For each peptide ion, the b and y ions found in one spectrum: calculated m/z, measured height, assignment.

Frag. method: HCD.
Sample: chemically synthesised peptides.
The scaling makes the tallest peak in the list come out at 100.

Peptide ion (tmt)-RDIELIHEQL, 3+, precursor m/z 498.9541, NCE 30
132.102 6 y1
251.153 12 b2++
260.160 10 y2
307.695 1 b3++
372.216 9 b4++
389.203 2 y3
428.758 21 b5++
485.300 81 b6++
501.298 3 b2
526.262 5 y4
553.830 100 b7++
618.351 86 b8++
682.380 6 b9++
743.425 5 b4
856.509 8 b5
969.593 24 b6

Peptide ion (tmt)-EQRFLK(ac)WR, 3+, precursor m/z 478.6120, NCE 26
175.119 18 y1
322.190 18 b3++
322.698 9 y4++
359.213 46 b1
361.198 10 y2
395.724 2 b4++
396.232 3 y5++
452.266 4 b5++
474.282 3 y6++
487.271 4 b2
531.304 18 y3
537.319 22 b6++
538.312 100 y7++
630.359 20 b7++
644.388 12 y4
791.456 8 y5
903.525 3 b5

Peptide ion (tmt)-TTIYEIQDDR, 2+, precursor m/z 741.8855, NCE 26
175.119 47 y1
290.146 100 y2
331.218 14 b1
405.173 3 y3
432.266 10 b2
533.231 3 y4
545.350 19 b3
646.315 17 y5
708.413 12 b4
775.358 4 y6
837.456 35 b5
938.421 14 y7
950.540 17 b6
1051.505 7 y8
1078.598 8 b7
1152.553 18 y9
1193.625 70 b8
1308.652 32 b9